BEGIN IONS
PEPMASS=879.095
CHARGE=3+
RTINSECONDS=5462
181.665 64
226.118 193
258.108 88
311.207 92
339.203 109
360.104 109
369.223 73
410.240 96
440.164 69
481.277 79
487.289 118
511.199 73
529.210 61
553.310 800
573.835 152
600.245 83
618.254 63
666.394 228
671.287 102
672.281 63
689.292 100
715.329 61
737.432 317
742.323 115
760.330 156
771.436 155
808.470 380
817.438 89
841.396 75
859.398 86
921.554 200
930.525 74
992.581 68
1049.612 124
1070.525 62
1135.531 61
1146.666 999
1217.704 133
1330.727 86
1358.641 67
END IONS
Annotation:
y(3)	369.22
y(5)	553.31
y(6)	666.39
y(7)	737.43
y(8)	808.47
y(9)	921.55
y(10)	992.58
y(11)	1049.61
y(12)	1146.67
y(12) 2+	573.84
y(13)	1217.70
b(2)	258.11
b(6)	618.25
b(7)	689.29
b(8)	760.33
b(9)	859.40
b(5)-H2O	529.21
b(6)-H2O	600.25
b(7)-H2O	671.29
b(8)-H2O	742.32
b(9)-H2O	841.40
int APG	226.12
int PGAI	339.20
int DED	360.10
int PGAIA	410.24
int PGAIAA	481.28
ID: EQMSAAAAVDEDAEAPGAIAALPSPPR (confidence 99%)
Mods: none | Elemental formula: C111H179N31O41S | Theoretical neutral mass: 2634.2595 Da | Intensity explained: 82% | Cleavages seen: 15 of 26 | From protein: Probable fatty acid synthase Fas (Fatty acid synthetase) (fas, P95029) | Species: Mycobacterium tuberculosis | Observed mass: 2634.263 Da

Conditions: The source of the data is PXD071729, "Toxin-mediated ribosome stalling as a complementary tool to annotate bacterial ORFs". The material is from Mycobacterium tuberculosis H37Rv. Digest: trypsin. Instrument: Orbitrap Eclipse.